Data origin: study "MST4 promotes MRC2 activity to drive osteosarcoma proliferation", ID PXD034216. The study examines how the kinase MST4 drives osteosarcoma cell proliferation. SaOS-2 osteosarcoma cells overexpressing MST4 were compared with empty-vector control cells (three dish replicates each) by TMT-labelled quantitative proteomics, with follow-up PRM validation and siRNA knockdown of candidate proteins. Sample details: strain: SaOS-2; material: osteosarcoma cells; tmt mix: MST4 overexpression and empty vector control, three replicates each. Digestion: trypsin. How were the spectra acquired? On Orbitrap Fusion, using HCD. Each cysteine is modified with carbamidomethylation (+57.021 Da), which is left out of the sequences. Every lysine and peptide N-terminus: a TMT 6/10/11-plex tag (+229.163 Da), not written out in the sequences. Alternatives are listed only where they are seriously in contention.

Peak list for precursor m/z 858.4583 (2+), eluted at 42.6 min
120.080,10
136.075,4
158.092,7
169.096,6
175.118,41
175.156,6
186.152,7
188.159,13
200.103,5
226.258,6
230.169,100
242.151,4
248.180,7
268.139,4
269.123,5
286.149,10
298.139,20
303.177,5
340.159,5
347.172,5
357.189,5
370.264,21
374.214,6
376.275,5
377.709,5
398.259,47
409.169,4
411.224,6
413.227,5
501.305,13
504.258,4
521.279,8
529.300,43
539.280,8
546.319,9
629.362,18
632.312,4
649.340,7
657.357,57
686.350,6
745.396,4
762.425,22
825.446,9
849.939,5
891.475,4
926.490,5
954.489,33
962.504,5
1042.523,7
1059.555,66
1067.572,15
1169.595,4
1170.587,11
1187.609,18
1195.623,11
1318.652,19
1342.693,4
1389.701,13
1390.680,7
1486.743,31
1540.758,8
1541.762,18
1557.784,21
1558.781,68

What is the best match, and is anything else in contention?
PAMQPAEIQFAQR, confident

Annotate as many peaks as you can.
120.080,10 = F immonium
136.075,4 = ?
158.092,7 = y1-NH3
169.096,6 = internal PA
175.118,41 = y1
175.156,6 = ?
186.152,7 = ?
188.159,13 = ?
200.103,5 = internal AQ
226.258,6 = ?
230.169,100 = intact tag
242.151,4 = internal IQ
248.180,7 = ?
268.139,4 = ?
269.123,5 = ?
286.149,10 = y2-NH3
298.139,20 = internal PAE
303.177,5 = y2
340.159,5 = ?
347.172,5 = internal QFA
357.189,5 = y3-NH3
370.264,21 = a2
374.214,6 = y3
376.275,5 = ?
377.709,5 = ?
398.259,47 = b2
409.169,4 = ?
411.224,6 = internal PAEI
413.227,5 = ?
501.305,13 = a3
504.258,4 = y4-NH3
521.279,8 = y4
529.300,43 = b3
539.280,8 = internal PAEIQ
546.319,9 = ?
629.362,18 = a4
632.312,4 = y5-NH3
649.340,7 = y5
657.357,57 = b4
686.350,6 = y12-H2O 2+
745.396,4 = y6-NH3
762.425,22 = y6
825.446,9 = b6
849.939,5 = prec-NH3 2+
891.475,4 = ?
926.490,5 = a7
954.489,33 = b7
962.504,5 = y8
1042.523,7 = y9-NH3
1059.555,66 = y9
1067.572,15 = b8
1169.595,4 = y10-H2O
1170.587,11 = y10-NH3
1187.609,18 = y10
1195.623,11 = b9
1318.652,19 = y11
1342.693,4 = b10
1389.701,13 = y12
1390.680,7 = ?
1486.743,31 = ?
1540.758,8 = ?
1541.762,18 = ?
1557.784,21 = ?
1558.781,68 = ?

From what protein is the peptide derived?
Ribosomal RNA processing protein 1 homolog B (RRP1B, Q14684), residues 3 to 15.